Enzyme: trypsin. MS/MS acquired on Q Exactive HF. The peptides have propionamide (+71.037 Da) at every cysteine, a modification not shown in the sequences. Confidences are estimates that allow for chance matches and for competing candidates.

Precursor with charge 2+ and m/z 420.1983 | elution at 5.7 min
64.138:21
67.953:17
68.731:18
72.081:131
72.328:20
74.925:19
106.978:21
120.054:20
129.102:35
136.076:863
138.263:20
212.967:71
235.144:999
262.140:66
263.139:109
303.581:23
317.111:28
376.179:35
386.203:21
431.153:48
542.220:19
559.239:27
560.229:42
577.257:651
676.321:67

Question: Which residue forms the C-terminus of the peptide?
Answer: Lysine, i.e. K.

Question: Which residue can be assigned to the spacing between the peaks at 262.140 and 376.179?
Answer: The step is 114.039; asparagine (N) has residue mass 114.043 and matches it.

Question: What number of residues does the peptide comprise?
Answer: The peptide is 8 residues long.

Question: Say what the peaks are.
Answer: 262.140 y2, 376.179 y3, 577.257 y6, 676.321 y7, 263.139 b2, 129.102 y1-H2O, 559.239 y6-H2O, 560.229 y6-NH3, 235.144 a2, 317.111 internal-SND, 72.081 imm(V), 136.076 imm(Y)

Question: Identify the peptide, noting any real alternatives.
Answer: YVGGSNDK 95%